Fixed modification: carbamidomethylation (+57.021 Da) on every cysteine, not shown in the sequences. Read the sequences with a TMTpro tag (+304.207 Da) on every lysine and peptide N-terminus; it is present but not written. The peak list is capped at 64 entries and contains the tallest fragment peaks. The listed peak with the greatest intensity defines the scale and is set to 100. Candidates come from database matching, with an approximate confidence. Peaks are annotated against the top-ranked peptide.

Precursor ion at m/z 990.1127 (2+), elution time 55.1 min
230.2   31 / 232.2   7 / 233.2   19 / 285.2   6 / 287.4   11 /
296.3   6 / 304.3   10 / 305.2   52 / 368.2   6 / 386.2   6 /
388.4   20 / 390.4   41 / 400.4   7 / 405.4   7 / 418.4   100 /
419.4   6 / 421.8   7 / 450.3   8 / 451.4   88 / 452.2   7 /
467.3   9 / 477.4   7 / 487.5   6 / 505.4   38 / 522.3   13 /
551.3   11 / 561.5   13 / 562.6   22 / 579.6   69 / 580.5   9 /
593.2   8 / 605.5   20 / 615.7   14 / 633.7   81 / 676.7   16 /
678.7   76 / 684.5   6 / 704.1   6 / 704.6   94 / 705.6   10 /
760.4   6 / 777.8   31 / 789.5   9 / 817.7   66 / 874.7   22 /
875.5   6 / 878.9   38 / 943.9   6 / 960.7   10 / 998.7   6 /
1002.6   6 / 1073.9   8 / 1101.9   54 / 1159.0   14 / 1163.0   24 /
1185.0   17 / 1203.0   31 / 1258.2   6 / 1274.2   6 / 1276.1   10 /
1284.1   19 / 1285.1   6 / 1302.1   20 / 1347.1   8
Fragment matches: y1 +K at 451.4 | y2 +Q at 579.6 | y3 +V at 678.7 | y4 +V at 777.8 | y5 +T at 878.9 | y8 +GNI at 1163.0 | y9 +L at 1276.1 | y10 +A at 1347.1 | b1 +L at 418.4 | b2 +S at 505.4 | b3 +Q at 633.7 | b4 +A at 704.6 | b5 +L at 817.7 | b6 +G at 874.7 | b8 +NI at 1101.9 | b9 +T at 1203.0 | b10 +V at 1302.1 | y2-H2O at 561.5 | y2-NH3 at 562.6 | b2-H2O at 487.5 | b3-H2O at 615.7 | b9-H2O at 1185.0 | b10-H2O at 1284.1 | a1 at 390.4 | a2 at 477.4 | a3 at 605.5 | a4 at 676.7 | a5 at 789.5 | a7 at 960.7 | a8 at 1073.9 | b1 iso1 at 419.4 | y1 iso1 at 452.2 | y2 iso1 at 580.5 | b4 iso1 at 705.6 | b6 iso1 at 875.5 | b10-H2O iso1 at 1285.1
Likeliest peptide: LSQALGNITVVQK
Reliability: 0.99
Alternative assignments: n/a
PTMs: only the fixed ones | Molecular formula: C76[13C]14H157N19[15N]4O25 | Theoretical neutral mass: 1978.2072 Da | Precursor mass error: +1.8 ppm | Protein match: ATP-dependent (S)-NAD(P)H-hydrate dehydratase (Naxd, Q9CZ42) | Protein positions: 230-242 | Taxon: Mus musculus | Observed mass: 1978.211 Da

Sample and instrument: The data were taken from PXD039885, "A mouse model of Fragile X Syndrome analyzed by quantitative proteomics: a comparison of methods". Sample organism: Mus musculus. Sample details: material: cerebellum; tmt mix: wild type and Fmr1 knockout. The peptides come from proteins digested with trypsin. Instrument: Orbitrap Eclipse, HCD. MS2 resolution: low (0.5 m/z tolerance).